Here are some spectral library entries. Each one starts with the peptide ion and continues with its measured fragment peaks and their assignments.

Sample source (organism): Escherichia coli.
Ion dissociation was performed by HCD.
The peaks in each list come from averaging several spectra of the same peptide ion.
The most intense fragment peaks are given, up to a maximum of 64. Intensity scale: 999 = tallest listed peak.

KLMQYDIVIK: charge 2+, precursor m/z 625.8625
120.081:310
129.103:999 = y1-H2O
130.087:295 = y1-NH3
136.076:387 = imm Y
143.118:485
147.113:480 = y1
157.133:226
159.092:98
169.134:111
171.113:325
171.149:73
173.129:71
175.119:201
180.077:78
185.129:142
187.144:96
197.129:128
197.165:101
199.108:85
200.104:70
201.124:130
212.104:76
216.311:312
216.337:82
217.135:112
221.104:107
225.043:72
226.118:137
228.134:72
231.115:71
239.095:84
242.186:124 = b2
244.166:113
245.129:80
249.099:470
260.198:231 = y2
267.109:683
270.181:70
272.172:177
276.167:72
301.188:102
310.212:71
359.264:78 = y3
374.170:82
380.193:299
464.250:135
484.220:161
549.274:78
587.322:97
610.279:76
665.364:71
702.353:76
779.370:135 = b6
780.384:74 = b6 M+1
793.396:233
872.525:601
892.455:130 = b7
951.450:71
952.452:113
985.608:84
991.518:85 = b8
1009.541:172 = y8
1080.491:74
1122.594:146 = y9
Estimated confidence: 99%